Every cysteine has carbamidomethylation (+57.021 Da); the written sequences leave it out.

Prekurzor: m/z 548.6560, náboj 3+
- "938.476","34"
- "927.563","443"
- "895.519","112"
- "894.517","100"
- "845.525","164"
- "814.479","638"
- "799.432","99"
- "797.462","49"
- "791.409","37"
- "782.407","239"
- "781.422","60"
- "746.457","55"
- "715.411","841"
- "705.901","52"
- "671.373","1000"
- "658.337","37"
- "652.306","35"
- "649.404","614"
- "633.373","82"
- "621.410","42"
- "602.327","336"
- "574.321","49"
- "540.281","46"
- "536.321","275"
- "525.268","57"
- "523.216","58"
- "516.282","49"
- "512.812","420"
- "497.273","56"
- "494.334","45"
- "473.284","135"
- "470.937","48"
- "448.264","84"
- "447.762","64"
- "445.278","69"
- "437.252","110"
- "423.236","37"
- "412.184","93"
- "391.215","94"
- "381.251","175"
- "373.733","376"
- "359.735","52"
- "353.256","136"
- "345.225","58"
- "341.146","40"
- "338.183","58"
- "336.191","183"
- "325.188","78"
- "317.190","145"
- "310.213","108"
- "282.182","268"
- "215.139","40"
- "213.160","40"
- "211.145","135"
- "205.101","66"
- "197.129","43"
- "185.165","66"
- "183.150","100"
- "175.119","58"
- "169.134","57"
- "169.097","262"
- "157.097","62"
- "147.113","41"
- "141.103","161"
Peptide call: ISHVVLPVQPENALK
Confidence in the match: very strong
PTMs: none
Monoisotopic mass: 1642.9406 Da
Precursor error: +3.4 ppm
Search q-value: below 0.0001
Observed mass: 1642.946 Da
Stretches of unproven order: I1-H3, N12-L14
Peak annotations: 147.113 y1, 445.278 y4, 574.321 y5, 671.373 y6, 336.191 y6^2+, 799.432 y7, 338.183 b3, 437.252 b4, 536.321 b5, 649.404 b6, 746.457 b7, 373.733 b7^2+, 845.525 b8, 781.422 y7-H2O, 782.407 y7-NH3, 391.215 y7-H2O^2+, 621.410 a6, 310.213 VLP internal, 325.188 PVQ internal, 341.146 PEN internal, 412.184 PENA internal, 423.236 SHVV internal, 525.268 PENAL internal
Looks chimeric with: APLVLEQGLR, charge 2, m/z 548.33; its peaks: 169.097 b2, 175.119 y1, 282.182 b3, 345.225 y3, 381.251 b4, 473.284 y4, 494.334 b5, 602.327 y5, 715.411 y6, 814.479 y7, 927.563 y8

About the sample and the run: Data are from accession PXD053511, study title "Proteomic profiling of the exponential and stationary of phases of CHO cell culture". Source species: Cricetulus griseus. Conditions of this sample: strain: CHO-K1GS (non-antibody producing); material: cell pellet; medium: CD FortiCHO with 4 mM L-glutamine; treatment: cycloheximide before harvest; dose: 100 µg/ml for 5 min; time: 96 h (exponential phase). The enzyme used for digestion was trypsin. The fragmentation method was HCD, and the measurements were made on Orbitrap Eclipse.